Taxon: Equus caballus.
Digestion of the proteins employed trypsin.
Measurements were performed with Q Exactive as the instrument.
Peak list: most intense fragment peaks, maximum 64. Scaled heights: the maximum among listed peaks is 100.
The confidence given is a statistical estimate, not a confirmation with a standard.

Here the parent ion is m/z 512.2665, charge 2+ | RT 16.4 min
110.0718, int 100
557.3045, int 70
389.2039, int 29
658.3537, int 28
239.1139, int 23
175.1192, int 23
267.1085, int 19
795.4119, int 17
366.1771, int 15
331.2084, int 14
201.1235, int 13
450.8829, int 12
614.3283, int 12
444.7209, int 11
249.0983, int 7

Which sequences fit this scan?
VEHTPEGVR, 0.99

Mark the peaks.
175.1192 -> y1, 331.2084 -> y3, 557.3045 -> y5, 658.3537 -> y6, 795.4119 -> y7, 366.1771 -> b3, 389.2039 -> y7-18^2+, 201.1235 -> a2, 239.1139 -> internal HT, 249.0983 -> internal EH-18, 267.1085 -> internal EH, 110.0718 -> imm H

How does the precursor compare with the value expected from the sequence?
The theoretical m/z is 512.2645, which gives an error of +3.8 ppm.